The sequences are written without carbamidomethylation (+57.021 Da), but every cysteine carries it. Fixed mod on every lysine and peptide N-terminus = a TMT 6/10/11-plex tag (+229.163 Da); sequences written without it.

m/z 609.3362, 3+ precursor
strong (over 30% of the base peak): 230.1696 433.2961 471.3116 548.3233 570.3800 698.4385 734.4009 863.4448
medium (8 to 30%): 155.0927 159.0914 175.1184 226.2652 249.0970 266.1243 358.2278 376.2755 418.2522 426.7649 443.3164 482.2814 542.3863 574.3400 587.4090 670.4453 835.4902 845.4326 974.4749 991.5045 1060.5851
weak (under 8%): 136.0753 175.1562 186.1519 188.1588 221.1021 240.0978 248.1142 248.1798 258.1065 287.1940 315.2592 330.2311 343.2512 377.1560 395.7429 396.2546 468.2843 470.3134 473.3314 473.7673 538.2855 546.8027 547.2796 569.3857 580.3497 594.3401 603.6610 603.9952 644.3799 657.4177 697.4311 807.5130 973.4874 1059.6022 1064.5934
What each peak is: y_1+ (376.2755), y_2+ (433.2961), y_3+ (548.3233), y_4+ (734.4009), y_5+ (863.4448), y_6+ (991.5045), b_1+ (287.1940), b_2+ (358.2278), b_3+ (471.3116), b_4+ (570.3800), b_5+ (698.4385), b_6+ (835.4902), b_6++ (418.2522), b_7++ (482.2814), b_8++ (546.8027), y_5-H2O+ (845.4326), y_6-H2O+ (973.4874), y_6-NH3+ (974.4749), b_7-NH3++ (473.7673), b_8-NH3++ (538.2855), a_2+ (330.2311), a_3+ (443.3164), a_4+ (542.3863), a_5+ (670.4453), p-NH3+++ (603.6610), internal-QE-H2O (240.0978), internal-QE (258.1065), internal-QH (266.1243), imm. W (159.0914), intact tag (230.1696), p-NH3+++ 13C (603.9952)
Peptide call: GALVQHQEWDGK
Assignment confidence: firm, 99%
Alternative assignments: none found
PTMs: only the fixed ones
Chemical formula: C76[13C]8H130N20[15N]2O23
Calculated monoisotopic mass: 1824.9888 Da
Mass error: -1.1 ppm
Intensity explained: 76%
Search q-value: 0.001
Order not fixed by the main ion series: none

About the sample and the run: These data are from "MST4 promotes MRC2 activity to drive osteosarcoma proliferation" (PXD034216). Taxonomy: Homo sapiens. The sample: strain: SaOS-2; material: osteosarcoma cells; tmt mix: MST4 overexpression and empty vector control, three replicates each. Enzymatic digestion was performed using trypsin. Precursors were fragmented using HCD; instrument: Orbitrap Fusion.